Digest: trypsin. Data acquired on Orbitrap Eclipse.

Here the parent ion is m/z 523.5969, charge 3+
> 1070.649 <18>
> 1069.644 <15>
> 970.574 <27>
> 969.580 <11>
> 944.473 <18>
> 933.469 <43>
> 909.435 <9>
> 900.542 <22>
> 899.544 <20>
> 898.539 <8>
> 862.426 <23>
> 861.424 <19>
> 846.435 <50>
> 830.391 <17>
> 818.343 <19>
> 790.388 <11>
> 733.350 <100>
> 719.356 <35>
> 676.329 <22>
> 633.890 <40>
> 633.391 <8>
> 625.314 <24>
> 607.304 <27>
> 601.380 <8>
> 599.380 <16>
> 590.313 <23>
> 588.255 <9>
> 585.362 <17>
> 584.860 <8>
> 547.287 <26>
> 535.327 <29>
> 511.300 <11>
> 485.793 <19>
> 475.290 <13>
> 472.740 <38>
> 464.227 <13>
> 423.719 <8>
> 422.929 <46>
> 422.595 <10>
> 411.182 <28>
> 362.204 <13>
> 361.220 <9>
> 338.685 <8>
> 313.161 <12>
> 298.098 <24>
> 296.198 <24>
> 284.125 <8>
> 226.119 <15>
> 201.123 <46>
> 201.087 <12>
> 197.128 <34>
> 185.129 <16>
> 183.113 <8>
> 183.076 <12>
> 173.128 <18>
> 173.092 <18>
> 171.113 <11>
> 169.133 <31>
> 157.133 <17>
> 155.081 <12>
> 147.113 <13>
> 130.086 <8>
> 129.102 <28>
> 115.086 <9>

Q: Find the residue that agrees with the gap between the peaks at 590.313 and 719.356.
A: The difference is 129.043, which corresponds to glutamate (E), residue mass 129.043.

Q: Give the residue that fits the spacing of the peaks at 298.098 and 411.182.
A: Gap of 113.084 observed, consistent with residue mass 113.084 for leucine or isoleucine (L/I).

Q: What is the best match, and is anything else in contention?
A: HC[Carbamidomethyl]ILTPQEDLGTGK, 99%

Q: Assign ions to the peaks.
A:
m/z 129.102: y1-H2O
m/z 130.086: y1-NH3
m/z 147.113: y1
m/z 173.092: y4-NH3(2+)
m/z 298.098: b2
m/z 313.161: b5(2+)
m/z 362.204: y4
m/z 411.182: b3
m/z 464.227: y9-NH3(2+)
m/z 472.740: y9(2+)
m/z 475.290: y5
m/z 590.313: y6
m/z 607.304: b5-H2O
m/z 625.314: b5
m/z 719.356: y7
m/z 830.391: y8-NH3
m/z 944.473: y9
Probably co-isolated: LSLGEADVSR/2 at m/z 523.78, with b2 201.123, y3 361.220, y5 547.287, y6 676.329, y7 733.350, y8 846.435, y9 933.469